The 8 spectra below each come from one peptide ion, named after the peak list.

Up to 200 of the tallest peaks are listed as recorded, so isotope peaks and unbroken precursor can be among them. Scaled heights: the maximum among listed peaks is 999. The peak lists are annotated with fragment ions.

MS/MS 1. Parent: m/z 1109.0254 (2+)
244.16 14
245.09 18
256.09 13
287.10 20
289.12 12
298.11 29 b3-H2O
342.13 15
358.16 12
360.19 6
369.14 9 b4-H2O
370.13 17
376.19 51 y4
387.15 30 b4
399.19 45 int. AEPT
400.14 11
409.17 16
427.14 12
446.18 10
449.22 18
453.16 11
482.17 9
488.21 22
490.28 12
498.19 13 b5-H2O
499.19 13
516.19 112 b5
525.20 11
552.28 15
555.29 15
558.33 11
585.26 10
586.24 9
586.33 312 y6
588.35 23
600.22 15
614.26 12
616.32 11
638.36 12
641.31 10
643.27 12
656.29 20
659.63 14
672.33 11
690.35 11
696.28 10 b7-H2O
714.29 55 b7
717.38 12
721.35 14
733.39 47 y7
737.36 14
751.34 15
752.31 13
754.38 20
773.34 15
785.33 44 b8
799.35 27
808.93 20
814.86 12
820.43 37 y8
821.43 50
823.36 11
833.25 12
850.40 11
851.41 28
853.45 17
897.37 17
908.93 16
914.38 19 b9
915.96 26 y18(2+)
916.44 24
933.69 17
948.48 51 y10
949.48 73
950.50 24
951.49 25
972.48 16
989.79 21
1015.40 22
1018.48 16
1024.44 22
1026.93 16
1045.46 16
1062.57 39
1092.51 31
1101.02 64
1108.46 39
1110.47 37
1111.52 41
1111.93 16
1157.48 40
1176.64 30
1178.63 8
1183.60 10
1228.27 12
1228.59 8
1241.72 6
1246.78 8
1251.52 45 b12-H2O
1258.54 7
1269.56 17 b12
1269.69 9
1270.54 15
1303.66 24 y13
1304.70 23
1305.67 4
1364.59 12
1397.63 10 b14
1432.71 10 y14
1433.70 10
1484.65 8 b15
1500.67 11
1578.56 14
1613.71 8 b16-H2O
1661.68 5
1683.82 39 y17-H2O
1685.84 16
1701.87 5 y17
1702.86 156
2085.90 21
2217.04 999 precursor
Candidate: EGEAEPTAEQNLGASFPLGGSR (very likely, 90%)
Calculated monoisotopic mass: 2216.0346 Da; Error: +0.8 ppm; Matched intensity: 53%; Bonds covered: 10 of 21; Organism: Mus musculus; Stretches of unproven order: E1-A4, P6-T7, Q10-L12, G13-A14, P17-L18, G19-R22

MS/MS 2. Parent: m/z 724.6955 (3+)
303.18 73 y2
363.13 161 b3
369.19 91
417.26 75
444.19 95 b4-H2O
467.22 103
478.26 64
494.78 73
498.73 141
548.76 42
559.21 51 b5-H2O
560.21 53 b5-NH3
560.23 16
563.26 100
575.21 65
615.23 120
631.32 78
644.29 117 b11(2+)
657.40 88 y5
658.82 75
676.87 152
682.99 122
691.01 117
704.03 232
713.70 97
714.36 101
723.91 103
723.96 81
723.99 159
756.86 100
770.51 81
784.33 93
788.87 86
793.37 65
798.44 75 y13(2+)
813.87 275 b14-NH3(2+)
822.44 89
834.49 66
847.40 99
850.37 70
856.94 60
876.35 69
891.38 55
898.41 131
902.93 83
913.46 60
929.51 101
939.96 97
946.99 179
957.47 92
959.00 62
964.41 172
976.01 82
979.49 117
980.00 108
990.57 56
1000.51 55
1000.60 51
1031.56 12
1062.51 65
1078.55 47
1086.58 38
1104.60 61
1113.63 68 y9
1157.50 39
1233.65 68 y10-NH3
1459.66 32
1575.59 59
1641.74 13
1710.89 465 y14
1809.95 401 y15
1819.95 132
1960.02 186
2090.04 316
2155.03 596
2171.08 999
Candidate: TNM(ox)VDMITHLDDLQLIQR (very likely, 90%)
Calculated monoisotopic mass: 2171.0715 Da; Error: -3.1 ppm; Matched intensity: 22%; Bonds covered: 7 of 17; Organism: Mus musculus; Stretches of unproven order: T1-M3, M6-H9, L10-D11, D12-L13, Q14-I16, Q17-R18

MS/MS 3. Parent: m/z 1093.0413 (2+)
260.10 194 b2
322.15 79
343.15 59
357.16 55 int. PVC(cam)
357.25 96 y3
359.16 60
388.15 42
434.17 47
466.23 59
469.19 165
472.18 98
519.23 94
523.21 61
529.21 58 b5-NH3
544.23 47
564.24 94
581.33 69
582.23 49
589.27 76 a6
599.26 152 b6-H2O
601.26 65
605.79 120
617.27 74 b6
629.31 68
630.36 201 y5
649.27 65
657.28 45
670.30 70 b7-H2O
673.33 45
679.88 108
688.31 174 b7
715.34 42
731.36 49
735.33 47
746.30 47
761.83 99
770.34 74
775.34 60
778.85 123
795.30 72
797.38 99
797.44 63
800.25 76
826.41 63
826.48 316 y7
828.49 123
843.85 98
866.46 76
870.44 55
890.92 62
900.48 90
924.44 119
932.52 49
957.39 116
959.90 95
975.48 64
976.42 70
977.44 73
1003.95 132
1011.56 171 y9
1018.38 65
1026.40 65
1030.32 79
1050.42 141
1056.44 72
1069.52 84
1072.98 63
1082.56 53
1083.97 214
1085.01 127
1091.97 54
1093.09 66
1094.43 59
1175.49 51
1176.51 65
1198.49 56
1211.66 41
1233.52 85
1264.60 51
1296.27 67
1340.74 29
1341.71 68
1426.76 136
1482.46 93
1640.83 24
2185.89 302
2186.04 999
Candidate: MQQASAAASEAQGQPVC(cam)LLPK (very likely, 90%)
Calculated monoisotopic mass: 2184.0667 Da; Error: +0.6 ppm; Matched intensity: 19%; Bonds covered: 7 of 20; Organism: Mus musculus; Stretches of unproven order: M1-Q2, Q3-A6, A8-Q12, G13-Q14, P15-V16, C17-L18, L19-K21

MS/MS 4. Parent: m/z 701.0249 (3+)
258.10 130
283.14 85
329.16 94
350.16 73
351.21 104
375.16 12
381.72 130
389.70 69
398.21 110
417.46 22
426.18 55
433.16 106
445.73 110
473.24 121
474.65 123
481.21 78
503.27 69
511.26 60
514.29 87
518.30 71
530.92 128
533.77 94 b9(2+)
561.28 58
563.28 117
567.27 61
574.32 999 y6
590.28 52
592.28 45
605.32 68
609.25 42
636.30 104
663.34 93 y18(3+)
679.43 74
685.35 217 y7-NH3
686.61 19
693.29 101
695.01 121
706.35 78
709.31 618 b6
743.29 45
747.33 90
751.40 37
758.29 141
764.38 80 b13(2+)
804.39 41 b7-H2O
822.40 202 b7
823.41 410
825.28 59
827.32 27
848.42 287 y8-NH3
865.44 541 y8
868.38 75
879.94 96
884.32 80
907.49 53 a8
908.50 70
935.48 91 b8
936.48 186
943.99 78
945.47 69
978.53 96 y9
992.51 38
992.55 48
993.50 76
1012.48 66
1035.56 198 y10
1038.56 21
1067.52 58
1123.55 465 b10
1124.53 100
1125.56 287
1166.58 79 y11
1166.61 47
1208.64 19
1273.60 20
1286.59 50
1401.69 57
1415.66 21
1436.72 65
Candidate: IDLDHDLIMGIYQGAADLK (very likely, 90%)
Calculated monoisotopic mass: 2100.0561 Da; Error: -1.6 ppm; Matched intensity: 44%; Bonds covered: 8 of 18; Organism: Mus musculus; Stretches of unproven order: D2-D6, Y12-Q13, G14-K19

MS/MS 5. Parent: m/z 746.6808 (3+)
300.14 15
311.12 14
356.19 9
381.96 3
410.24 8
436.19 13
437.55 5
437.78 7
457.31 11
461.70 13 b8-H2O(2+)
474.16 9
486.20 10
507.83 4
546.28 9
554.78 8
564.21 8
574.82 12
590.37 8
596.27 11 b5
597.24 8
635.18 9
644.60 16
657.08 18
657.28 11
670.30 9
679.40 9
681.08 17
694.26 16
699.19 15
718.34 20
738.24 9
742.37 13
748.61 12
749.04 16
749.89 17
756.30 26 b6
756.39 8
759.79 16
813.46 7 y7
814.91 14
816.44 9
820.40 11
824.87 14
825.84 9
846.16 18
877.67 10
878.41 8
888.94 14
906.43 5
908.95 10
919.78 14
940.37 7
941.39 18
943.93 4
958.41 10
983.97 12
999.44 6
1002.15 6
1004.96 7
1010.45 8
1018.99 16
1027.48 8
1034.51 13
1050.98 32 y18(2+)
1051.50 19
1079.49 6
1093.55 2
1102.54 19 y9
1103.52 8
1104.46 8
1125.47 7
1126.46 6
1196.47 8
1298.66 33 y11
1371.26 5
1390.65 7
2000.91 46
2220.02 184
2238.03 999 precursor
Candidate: HTDLEC(cam)PSPVC(cam)EHSTISLR (very likely, 90%)
Calculated monoisotopic mass: 2237.0205 Da; Error: +0.0 ppm; Matched intensity: 55%; Bonds covered: 6 of 18; Organism: Mus musculus; Stretches of unproven order: T2-E5, P7-S8, P9-V10, C11-E12, H13-R19

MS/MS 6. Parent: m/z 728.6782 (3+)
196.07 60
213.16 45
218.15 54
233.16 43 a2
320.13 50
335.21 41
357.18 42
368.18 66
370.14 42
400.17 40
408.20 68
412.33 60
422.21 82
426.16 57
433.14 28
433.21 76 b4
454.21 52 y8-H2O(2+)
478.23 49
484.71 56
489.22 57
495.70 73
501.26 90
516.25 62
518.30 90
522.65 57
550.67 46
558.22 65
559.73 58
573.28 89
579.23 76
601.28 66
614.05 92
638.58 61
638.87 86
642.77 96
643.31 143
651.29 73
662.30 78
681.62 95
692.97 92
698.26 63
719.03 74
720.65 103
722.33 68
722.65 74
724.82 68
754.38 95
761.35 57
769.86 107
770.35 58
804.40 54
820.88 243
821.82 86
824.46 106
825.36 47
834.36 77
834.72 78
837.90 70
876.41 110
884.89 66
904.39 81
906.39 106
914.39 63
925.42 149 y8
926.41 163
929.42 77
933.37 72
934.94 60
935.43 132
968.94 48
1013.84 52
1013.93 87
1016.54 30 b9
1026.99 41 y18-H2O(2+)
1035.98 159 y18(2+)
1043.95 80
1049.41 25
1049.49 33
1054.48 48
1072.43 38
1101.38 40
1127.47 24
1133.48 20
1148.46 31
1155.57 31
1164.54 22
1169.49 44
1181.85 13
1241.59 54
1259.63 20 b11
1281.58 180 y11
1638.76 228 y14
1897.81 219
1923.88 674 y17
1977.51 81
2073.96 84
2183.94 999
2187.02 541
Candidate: IFGDLTQQLDQPGHSDEQR (very likely, 90%)
Calculated monoisotopic mass: 2183.0243 Da; Error: -5.3 ppm; Matched intensity: 18%; Bonds covered: 7 of 18; Organism: Mus musculus; Stretches of unproven order: G3-D4, T6-Q8, D10-Q11, P12-R19

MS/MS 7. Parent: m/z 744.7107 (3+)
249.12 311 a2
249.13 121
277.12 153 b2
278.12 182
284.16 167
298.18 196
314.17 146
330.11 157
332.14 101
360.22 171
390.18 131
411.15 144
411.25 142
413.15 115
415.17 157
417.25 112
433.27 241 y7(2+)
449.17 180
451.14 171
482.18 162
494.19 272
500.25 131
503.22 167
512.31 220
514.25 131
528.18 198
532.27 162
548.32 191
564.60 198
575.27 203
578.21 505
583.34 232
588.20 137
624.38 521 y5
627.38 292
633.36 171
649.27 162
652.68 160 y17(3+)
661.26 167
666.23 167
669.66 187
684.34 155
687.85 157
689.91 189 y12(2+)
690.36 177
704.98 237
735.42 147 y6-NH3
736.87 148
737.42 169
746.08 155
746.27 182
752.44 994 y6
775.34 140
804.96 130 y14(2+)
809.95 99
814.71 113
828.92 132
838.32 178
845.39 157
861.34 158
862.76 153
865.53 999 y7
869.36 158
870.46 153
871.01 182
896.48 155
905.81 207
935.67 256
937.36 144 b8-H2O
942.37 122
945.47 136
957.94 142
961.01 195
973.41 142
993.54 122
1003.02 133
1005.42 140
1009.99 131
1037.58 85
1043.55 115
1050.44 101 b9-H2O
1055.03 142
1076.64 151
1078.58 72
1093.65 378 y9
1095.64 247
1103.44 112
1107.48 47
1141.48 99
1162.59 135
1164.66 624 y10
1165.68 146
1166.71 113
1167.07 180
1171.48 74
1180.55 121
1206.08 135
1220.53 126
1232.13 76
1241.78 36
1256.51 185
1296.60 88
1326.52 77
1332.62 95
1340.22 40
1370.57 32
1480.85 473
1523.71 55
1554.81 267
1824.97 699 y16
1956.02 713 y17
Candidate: FEMSEETTLADLLQLNLHK (near certain, 99%)
Calculated monoisotopic mass: 2231.1144 Da; Error: -1.8 ppm; Matched intensity: 30%; Bonds covered: 9 of 18; Organism: Mus musculus; Stretches of unproven order: F1-E2, S4-E5, E6-T7, T8-L9, D11-L12, L15-K19

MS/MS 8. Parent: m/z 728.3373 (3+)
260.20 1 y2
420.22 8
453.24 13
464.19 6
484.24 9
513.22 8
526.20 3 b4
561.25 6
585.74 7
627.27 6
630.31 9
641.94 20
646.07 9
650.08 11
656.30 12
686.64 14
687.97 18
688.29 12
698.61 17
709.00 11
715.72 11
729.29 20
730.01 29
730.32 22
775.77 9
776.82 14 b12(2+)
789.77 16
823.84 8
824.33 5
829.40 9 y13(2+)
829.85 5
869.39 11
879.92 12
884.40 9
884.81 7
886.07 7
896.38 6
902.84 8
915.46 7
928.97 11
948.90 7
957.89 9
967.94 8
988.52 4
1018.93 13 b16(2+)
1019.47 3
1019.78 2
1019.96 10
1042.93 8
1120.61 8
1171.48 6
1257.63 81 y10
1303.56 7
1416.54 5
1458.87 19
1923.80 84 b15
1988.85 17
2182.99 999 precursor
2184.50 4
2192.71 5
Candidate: HLC(cam)DERDPEREDELELK (very likely, 90%)
Calculated monoisotopic mass: 2181.9961 Da; Error: -2.7 ppm; Matched intensity: 70%; Bonds covered: 5 of 16; Organism: Mus musculus; Stretches of unproven order: H1-D4, E5-D7, P8-D12, E13-E15

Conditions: The sample is from Mus musculus. Digestion of the proteins employed trypsin. MS instrument: timsTOF Pro. Where isotope peaks gave a fragment's charge, it was converted to its singly charged m/z.